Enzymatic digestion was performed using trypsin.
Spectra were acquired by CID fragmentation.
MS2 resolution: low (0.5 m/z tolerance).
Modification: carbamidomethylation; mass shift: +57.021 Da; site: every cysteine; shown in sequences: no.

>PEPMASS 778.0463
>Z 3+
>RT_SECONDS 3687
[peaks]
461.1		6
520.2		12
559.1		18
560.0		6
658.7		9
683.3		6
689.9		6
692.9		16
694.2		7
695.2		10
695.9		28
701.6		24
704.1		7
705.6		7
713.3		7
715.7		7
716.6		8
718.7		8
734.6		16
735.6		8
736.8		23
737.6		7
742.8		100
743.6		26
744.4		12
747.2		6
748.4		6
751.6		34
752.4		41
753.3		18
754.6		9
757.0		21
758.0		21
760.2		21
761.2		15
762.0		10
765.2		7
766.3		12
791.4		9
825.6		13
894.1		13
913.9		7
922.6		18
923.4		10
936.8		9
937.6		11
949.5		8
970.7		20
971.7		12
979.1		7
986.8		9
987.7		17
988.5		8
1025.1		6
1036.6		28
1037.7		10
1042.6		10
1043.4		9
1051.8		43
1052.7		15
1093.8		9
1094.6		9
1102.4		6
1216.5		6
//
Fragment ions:
| m/z | ion |
|---|---|
| 559.1 | y10^2+ |
| 716.6 | y13^2+ |
| 751.6 | y14^2+ |
| 825.6 | y15^2+ |
| 894.1 | y16^2+ |
| 922.6 | y17^2+ |
| 658.7 | y18^3+ |
| 1051.8 | y19^2+ |
| 701.6 | y19^3+ |
| 734.6 | y20^3+ |
| 683.3 | b6 |
| 1216.5 | b11 |
| 936.8 | b17^2+ |
| 1036.6 | b19^2+ |
| 1093.8 | b20^2+ |
Peptide call: MVEEGHFAAEDIASRVESLNK [0.99]
Calculated mass: 2331.1165 Da; Precursor error: +0.2 ppm; Matched intensity: 27%; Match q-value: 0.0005; Measured neutral mass: 2331.117 Da; Order not fixed by the main ion series: A9-D11, I12-E17, S18-L19